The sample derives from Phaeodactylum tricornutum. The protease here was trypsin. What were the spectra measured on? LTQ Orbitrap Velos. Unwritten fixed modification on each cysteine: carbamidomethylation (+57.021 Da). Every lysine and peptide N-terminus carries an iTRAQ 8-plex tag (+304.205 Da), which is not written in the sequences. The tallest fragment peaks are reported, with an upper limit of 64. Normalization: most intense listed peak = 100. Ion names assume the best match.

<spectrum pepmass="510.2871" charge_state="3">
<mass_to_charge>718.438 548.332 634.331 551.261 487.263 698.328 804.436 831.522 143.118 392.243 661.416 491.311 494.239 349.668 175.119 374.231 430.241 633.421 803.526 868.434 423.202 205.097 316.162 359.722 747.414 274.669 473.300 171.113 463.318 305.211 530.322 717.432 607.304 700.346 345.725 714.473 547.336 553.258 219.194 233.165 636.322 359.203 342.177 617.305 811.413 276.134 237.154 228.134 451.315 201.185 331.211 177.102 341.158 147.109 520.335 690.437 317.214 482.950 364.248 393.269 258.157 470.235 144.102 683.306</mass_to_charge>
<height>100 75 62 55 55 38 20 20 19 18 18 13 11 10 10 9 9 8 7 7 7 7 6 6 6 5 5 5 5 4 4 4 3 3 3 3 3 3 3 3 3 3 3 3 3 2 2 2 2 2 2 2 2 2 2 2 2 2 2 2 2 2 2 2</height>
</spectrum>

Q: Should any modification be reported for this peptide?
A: Yes, as follows: oxidation on M11.

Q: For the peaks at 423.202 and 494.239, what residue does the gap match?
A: The gap comes to 71.037. The residue that fits is alanine (A), residue mass 71.037.

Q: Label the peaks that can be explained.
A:
y1 175.119
y3 423.202
y4 494.239
y5 551.261
y5^2 276.134
y6 698.328
y6^2 349.668
y7 811.413
y8 868.434
b1 392.243
b2 491.311
b3 548.332
b4 661.416
b5 718.438
b6 831.522
y2-64 258.157
y3-64 359.203
y4-64 430.241
y5-64 487.263
y6-64 634.331
y6-17^2 341.158
y7-64 747.414
y8-64 804.436
b2-18 473.300
b3-18 530.322
a1 364.248
a2 463.318
a3 520.335
a4 633.421
a6 803.526
internal GI-28 143.118
internal GI 171.113
internal FG-28 177.102
internal FG 205.097
internal GIG 228.134
tag ion 305.211

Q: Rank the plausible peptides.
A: SVGIGIFGATM[+15.9949]R
Confidence: secure
Other contenders: none

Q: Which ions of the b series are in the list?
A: b1, b2, b3, b4, b5 and b6.

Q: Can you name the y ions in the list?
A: y1, y3, y4, y5, y6, y7 and y8.